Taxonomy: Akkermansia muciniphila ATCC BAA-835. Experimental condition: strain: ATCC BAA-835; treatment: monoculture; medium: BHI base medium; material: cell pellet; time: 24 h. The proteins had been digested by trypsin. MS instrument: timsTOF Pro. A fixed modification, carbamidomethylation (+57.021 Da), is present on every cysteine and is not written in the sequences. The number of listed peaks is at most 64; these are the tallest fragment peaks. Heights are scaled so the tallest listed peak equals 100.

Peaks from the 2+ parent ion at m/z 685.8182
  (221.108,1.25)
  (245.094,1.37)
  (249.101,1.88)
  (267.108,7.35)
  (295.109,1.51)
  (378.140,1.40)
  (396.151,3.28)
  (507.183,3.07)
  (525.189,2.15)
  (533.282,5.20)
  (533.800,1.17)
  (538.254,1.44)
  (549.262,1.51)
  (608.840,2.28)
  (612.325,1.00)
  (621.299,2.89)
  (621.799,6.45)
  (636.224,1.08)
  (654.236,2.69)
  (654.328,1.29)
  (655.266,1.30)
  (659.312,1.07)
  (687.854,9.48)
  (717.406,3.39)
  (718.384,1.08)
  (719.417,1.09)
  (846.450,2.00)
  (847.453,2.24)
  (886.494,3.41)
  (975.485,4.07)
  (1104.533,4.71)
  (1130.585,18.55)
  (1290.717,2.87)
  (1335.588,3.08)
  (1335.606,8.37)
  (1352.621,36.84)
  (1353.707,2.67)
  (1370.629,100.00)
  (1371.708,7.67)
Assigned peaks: 533.282 [y(4)], 717.406 [y(6)], 846.450 [y(7)], 975.485 [y(8)], 1104.533 [y(9)], 621.299 [y(10)++], 267.108 [b(2)], 396.151 [b(3)], 525.189 [b(4)], 654.236 [b(5)], 249.101 [b(2)-H2O], 378.140 [b(3)-H2O], 507.183 [b(4)-H2O], 636.224 [b(5)-H2O], 1370.629 [parent]
Putative peptide: EHEEEALNLMR [high]
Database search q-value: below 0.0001; Observed mass: 1369.622 Da; Residues whose order the peaks leave open: A6-L7, N8-R11